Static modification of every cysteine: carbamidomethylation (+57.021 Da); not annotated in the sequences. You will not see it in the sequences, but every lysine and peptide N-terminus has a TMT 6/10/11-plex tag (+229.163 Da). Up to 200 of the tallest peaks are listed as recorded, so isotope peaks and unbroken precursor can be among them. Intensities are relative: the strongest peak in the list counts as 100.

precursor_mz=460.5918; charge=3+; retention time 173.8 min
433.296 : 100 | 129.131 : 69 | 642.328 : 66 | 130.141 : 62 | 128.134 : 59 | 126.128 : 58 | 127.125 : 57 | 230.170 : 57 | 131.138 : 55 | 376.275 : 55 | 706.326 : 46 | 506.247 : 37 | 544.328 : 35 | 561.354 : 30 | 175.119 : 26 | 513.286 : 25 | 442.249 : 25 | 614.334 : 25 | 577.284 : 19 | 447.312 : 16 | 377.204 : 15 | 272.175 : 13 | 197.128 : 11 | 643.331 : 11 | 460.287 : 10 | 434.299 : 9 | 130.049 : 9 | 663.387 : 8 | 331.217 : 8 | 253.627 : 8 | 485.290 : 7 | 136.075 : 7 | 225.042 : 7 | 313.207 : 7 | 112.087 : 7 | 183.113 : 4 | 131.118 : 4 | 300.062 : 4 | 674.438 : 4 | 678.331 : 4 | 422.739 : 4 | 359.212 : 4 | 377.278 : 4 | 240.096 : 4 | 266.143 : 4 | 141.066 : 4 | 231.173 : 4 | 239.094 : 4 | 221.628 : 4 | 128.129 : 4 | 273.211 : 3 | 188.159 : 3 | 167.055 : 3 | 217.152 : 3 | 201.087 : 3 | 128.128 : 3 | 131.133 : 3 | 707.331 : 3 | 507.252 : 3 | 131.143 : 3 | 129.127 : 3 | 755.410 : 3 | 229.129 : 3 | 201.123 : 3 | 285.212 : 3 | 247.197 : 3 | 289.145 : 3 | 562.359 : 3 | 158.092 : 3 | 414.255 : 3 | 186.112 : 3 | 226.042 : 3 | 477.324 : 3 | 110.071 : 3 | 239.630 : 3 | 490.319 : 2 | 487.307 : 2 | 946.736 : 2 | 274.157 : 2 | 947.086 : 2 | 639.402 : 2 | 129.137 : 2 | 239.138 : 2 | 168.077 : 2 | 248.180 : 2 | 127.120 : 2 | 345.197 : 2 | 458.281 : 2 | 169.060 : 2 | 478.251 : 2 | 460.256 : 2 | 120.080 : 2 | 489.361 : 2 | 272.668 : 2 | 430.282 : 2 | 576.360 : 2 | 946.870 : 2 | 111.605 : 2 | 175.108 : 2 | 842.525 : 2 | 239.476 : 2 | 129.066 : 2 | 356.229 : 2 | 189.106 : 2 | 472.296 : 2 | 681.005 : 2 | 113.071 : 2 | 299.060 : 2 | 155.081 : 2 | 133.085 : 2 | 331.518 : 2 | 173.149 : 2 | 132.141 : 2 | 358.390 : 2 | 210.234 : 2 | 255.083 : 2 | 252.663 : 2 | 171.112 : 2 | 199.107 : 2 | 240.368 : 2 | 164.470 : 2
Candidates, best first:
1. M(+15.99)EAELQGK (confidence 99%)
Mods: oxidation on M1; Elemental formula: C53[13C]8H104N12[15N]2O19S; Explained intensity: 74%; Bond coverage: 7 of 7; Organism: Chlamydomonas reinhardtii; Neutral mass: 1378.754 Da; Residues whose order the peaks leave open: none
Peak labels: y2 at 433.296; reporter ion at 129.131; b4-CH4SO at 642.328; reporter ion at 130.141; reporter ion at 128.134; reporter ion at 126.128; reporter ion at 127.125; whole tag at 230.170; reporter ion at 131.138; y1 at 376.275; b4 at 706.326; b2 at 506.247; y3-NH3 at 544.328; y3 at 561.354; b3-CH4SO at 513.286; b2-CH4SO at 442.249; b3 at 577.284; b1 at 377.204; b4-CH4SO isotope at 643.331; y2 isotope at 434.299; y4 at 674.438; a4 at 678.331; y1 isotope at 377.278; whole tag isotope at 231.173; reporter ion at 128.129; y2++ at 217.152; int. EA at 201.087; reporter ion at 128.128; reporter ion at 131.133; b4 isotope at 707.331; b2 isotope at 507.252; reporter ion at 131.143; reporter ion at 129.127; b5-CH4SO at 755.410; y3 isotope at 562.359; reporter ion at 129.137; reporter ion at 127.120; a2 at 478.251; y3-NH3++ at 272.668; reporter ion isotope at 132.141

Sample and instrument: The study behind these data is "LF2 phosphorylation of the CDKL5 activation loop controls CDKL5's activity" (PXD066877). Taxon: Chlamydomonas reinhardtii. Conditions of this sample: method: TMT 6-plex, Q Exactive Plus. Protein cleavage by trypsin. Precursors were fragmented using HCD.